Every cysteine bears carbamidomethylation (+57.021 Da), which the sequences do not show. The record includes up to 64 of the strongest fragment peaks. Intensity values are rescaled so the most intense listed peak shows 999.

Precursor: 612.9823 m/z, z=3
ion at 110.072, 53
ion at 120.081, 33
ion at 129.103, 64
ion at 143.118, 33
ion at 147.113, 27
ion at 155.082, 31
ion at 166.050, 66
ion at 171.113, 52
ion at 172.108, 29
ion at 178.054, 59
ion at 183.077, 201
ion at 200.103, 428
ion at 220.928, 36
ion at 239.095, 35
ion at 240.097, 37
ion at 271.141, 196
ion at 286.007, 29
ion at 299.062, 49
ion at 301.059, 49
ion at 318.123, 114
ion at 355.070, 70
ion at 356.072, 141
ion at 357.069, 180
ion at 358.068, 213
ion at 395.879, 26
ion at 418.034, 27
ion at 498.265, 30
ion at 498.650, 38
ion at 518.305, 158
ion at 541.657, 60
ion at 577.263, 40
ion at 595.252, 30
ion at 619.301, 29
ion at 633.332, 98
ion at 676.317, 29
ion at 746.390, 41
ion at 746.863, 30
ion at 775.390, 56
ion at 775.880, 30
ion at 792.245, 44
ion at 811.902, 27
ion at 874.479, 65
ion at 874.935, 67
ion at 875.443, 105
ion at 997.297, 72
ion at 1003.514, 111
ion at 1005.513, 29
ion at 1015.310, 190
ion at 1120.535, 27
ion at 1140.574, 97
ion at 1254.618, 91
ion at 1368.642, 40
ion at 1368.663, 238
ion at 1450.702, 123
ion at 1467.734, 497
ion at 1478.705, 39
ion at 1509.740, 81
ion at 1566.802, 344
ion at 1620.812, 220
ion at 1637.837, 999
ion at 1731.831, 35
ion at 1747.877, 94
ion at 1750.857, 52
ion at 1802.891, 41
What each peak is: 110.072 H immonium, 129.103 y1-H2O, 143.118 int AV-CO, 147.113 y1, 171.113 int AV, 172.108 a2, 183.077 b2-NH3, 200.103 b2, 271.141 b3, 518.305 y4, 619.301 y10-NH3++, 633.332 y5, 676.317 y11-NH3++, 775.390 y13-NH3++, 874.479 y7, 874.935 y15-NH3++, 875.443 y15-NH3++ isotope, 1003.514 y8, 1140.574 y9, 1254.618 y10, 1368.663 y11, 1450.702 y12-NH3, 1467.734 y12, 1566.802 y13, 1620.812 y14-NH3, 1637.837 y14, 1747.877 y15-H2O
Proposed sequence: AQAVVNNHEQLDSQRK (confident)
Modified residues: none
Molecular formula: C75H125N27O27
Theoretical neutral mass: 1835.9238 Da
Precursor error: +0.7 ppm
Explained intensity: 67%
Bond coverage: 11 of 15
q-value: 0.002
Residues whose order the peaks leave open: A1-Q2, Q10-L11, S13-R15

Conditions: Peptides were generated by digestion with trypsin. The peak lists were processed by MaxQuant, which moves fragments of known charge to their 1+ m/z.